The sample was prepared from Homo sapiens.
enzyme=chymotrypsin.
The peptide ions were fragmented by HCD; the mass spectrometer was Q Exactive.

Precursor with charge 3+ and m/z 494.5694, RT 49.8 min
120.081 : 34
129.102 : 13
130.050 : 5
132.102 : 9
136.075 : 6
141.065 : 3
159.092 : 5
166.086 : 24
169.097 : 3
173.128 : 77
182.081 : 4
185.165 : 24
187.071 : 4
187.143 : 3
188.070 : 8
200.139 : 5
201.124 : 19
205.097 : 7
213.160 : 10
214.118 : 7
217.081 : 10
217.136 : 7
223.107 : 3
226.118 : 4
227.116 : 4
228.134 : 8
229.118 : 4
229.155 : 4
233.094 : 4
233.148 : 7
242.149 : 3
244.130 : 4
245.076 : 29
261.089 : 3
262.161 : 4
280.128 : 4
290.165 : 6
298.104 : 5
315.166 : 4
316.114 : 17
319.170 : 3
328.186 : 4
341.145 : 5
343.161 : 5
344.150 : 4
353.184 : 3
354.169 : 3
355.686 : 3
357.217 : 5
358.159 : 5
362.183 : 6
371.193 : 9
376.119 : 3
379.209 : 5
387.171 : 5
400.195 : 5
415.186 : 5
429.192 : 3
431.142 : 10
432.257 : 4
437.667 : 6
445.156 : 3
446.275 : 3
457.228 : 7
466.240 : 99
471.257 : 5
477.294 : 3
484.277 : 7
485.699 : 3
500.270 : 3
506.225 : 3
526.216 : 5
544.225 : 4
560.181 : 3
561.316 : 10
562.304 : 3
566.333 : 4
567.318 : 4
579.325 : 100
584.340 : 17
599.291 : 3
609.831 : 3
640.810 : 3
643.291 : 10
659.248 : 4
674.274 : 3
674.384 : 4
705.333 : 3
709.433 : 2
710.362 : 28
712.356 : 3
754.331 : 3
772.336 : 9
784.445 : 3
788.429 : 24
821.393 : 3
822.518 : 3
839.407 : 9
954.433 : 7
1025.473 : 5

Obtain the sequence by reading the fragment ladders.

The 3+ precursor ion, m/z 494.5694, has neutral mass 1480.686 Da.

The y ladder begins at 19.018 (water plus a proton) and is read from the C-terminus:
y1 166.086: +147.068 = F
y2 223.107: +57.021 = G
y3 379.209: +156.102 = R
y4 466.240: +87.031 = S
y5 579.325: +113.085 = L/I
y6 710.362: +131.037 = M
y7 839.407: +129.045 = E
y8 954.433: +115.026 = D
y9 1025.473: +71.040 = A
Last y -> MH+ (whole peptide): 456.22 = an open gap

For the b series, read from the N-terminus and start from a proton (1.007):
b2 213.160: +212.153 = a gap that could be L/I + V
b3 328.186: +115.026 = D
b4 457.228: +129.042 = E
b(n) 643.291: +186.063 = a gap that could be W, or A + D, or E + G
b(n) 772.336: +129.045 = E

Putting the steps together: {212.153}DEADEMLSRGF. This is not a full sequence. Each L may be isoleucine.

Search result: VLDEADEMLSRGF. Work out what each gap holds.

- VL: calculated 212.152, observed 212.153
Whole peptide: calculated 1480.687 Da, measured 1480.686.

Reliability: 0.99
Peak annotations: 579.325 -> y5, 466.240 -> y4, 173.128 -> LS-CO internal, 120.081 -> Imm-F, 245.076 -> DE internal, 710.362 -> y6, 185.165 -> a2, 166.086 -> y1, 201.124 -> LS internal, 316.114 -> DEA internal, 213.160 -> b2, 217.081 -> DE-CO internal, 643.291 -> b6, 561.316 -> y5-H2O, 431.142 -> DEAD internal, 772.336 -> b7, 839.407 -> y7, 205.097 -> y2-H2O, 954.433 -> y8, 457.228 -> b4, 290.165 -> y5 2+, 362.183 -> y3-NH3, 379.209 -> y3, 298.104 -> DEA-H2O internal, 1025.473 -> y9, 358.159 -> LDE internal, 328.186 -> b3, 187.071 -> AD internal, 229.118 -> LD internal, 233.094 -> EM-CO internal, 821.393 -> y7-H2O, 376.119 -> DEM internal, 223.107 -> y2, 261.089 -> EM internal, 355.686 -> y6 2+, 754.331 -> b7-H2O, 562.304 -> y5-NH3, 445.156 -> EADE internal